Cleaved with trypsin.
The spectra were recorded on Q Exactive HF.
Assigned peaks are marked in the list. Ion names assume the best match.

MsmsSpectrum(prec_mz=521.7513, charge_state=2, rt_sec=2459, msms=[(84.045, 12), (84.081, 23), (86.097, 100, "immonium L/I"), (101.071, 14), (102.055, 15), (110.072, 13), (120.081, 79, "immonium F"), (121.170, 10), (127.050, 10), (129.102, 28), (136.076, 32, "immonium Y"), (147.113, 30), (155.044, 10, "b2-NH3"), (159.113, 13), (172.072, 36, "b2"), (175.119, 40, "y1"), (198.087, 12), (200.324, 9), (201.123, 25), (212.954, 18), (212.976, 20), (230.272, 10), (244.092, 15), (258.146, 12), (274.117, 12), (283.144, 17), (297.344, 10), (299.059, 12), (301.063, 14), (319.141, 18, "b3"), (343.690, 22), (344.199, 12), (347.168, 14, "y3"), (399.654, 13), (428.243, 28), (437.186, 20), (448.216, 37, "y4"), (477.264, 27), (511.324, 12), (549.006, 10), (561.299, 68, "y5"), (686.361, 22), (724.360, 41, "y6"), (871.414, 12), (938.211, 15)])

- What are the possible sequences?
  GNFYITGDR, 0.99